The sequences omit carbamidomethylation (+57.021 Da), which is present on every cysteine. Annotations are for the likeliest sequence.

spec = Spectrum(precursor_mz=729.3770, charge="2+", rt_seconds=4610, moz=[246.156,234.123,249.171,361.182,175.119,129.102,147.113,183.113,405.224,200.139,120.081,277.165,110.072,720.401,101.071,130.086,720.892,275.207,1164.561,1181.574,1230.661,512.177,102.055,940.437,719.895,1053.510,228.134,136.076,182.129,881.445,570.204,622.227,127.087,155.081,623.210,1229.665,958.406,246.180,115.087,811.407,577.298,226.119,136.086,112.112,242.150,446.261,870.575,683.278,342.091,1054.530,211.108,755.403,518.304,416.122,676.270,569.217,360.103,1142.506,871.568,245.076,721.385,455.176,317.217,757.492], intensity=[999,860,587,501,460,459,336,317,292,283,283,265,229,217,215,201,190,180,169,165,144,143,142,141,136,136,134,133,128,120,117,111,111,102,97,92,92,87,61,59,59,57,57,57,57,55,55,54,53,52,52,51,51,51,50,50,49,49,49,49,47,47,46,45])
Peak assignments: 147.11 (y1 +K) | 246.18 (y2 +V) | 317.22 (y3 +A) | 446.26 (y4 +E) | 577.30 (y5 +M) | 811.41 (y7 +YA) | 940.44 (y8 +E) | 1053.51 (y9 +I) | 1181.57 (y10 +Q) | 277.17 (b2 +[Delta:H(2)C(2)]-IH) | 405.22 (b3 +Q) | 518.30 (b4 +I) | 881.45 (b7 +EYA) | 129.10 (y1-H2O) | 130.09 (y1-NH3) | 1164.56 (y10-NH3) | 112.11 (a1) | 249.17 (a2) | 101.07 (Imm-Q) | 102.06 (Imm-E) | 110.07 (Imm-H) | 136.08 (Imm-Y)
Suggested sequence: [Delta:H(2)C(2)]-IHQIEYAMEAVK
Confidence: good
Modifications: an acetaldehyde adduct on the N-terminus | Precursor mass error: +0.7 ppm | Share of listed intensity explained: 37% | Backbone bonds with an ion: 9 of 11 | Protein: Proteasome subunit alpha type-1 (PSMA1, P25786) | Protein's organism: Homo sapiens | Precursor neutral mass: 1456.739 Da | Order taken from the database: I1-H2, Y6-A7

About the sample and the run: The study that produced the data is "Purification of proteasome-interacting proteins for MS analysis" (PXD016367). The sample material stems from Homo sapiens. Sample conditions: strain: HCT116; material: cells; genotype: PSMD6-EGFP-3xFLAG knock-in (homozygous); treatment: formaldehyde cross-linking 0.2%; extract: anti-FLAG pull-down, FLAG peptide elution. Protein cleavage by trypsin. Fragmentation: HCD; instrument: Q Exactive.